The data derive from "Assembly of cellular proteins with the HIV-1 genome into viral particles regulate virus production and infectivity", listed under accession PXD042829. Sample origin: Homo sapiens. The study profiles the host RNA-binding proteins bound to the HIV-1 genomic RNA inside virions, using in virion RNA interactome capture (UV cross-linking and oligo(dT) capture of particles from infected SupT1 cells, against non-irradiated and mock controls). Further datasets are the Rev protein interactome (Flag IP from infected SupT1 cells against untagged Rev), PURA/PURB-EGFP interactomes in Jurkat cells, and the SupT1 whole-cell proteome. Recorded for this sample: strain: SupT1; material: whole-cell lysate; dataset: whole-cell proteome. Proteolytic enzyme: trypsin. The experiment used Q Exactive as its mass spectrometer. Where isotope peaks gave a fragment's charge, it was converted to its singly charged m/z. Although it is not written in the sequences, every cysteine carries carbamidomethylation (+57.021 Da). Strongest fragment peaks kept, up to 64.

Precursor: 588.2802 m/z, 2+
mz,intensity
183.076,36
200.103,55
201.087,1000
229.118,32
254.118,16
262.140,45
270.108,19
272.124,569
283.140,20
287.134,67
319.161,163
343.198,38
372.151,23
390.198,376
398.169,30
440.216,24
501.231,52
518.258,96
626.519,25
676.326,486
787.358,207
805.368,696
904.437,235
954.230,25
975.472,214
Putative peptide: AEAVESAQAGDK (very high, 99%)
Elemental formula: C47H78N14O21 | Intensity explained: 96% | Protein: DNA replication licensing factor MCM6 (MCM6, Q14566) | Protein's organism: Homo sapiens | Precursor neutral mass: 1174.546 Da
Interpreted peaks: 201.087 b2, 805.368 y8, 272.124 b3, 676.326 y7, 390.198 y4, 904.437 y9, 975.472 y10, 787.358 y8-H2O, 319.161 y3, 518.258 y5, 287.134 int(SAQ), 200.103 int(AQ), 501.231 y5-NH3, 262.140 y2, 183.076 b2-H2O, 229.118 int(VE), 372.151 int(QAGD)